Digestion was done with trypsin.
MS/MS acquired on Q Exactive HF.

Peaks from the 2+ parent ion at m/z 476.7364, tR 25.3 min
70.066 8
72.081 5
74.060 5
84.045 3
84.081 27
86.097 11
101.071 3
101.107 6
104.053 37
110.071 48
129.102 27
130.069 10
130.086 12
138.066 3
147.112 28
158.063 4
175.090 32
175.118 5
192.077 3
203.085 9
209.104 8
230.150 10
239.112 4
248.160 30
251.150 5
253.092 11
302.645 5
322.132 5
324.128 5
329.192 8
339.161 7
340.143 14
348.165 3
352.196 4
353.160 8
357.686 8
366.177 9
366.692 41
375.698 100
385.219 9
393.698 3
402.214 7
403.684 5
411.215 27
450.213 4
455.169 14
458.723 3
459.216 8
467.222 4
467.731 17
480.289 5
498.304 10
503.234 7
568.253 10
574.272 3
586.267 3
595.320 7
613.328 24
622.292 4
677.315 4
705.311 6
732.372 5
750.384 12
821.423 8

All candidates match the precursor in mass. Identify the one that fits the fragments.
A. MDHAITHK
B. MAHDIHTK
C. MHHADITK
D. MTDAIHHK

It's B: MAHDIHTK.

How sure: confident, 99%
Identified fragments: 74.060 immonium T, 84.081 immonium K-NH3, 86.097 immonium L/I, 101.107 immonium K, 104.053 immonium M, 110.071 immonium H, 129.102 y1-H2O, 130.086 y1-NH3, 147.112 y1, 175.090 a2, 203.085 b2, 209.104 AH internal, 230.150 y2-H2O, 239.112 HT internal, 248.160 y2, 251.150 IH internal, 253.092 HD internal, 322.132 b3-H2O, 324.128 AHD internal, 340.143 b3, 352.196 IHT internal, 353.160 b6 2+, 366.177 HDI internal, 366.692 y6-H2O 2+, 375.698 y6 2+, 385.219 y3, 402.214 y7-H2O 2+, 403.684 b7 2+, 411.215 y7 2+, 455.169 b4, 467.222 DIHT internal, 467.731 p-H2O 2+, 480.289 y4-H2O, 498.304 y4, 503.234 HDIH internal, 568.253 b5, 595.320 y5-H2O, 613.328 y5, 677.315 a6, 705.311 b6, 732.372 y6-H2O, 750.384 y6, 821.423 y7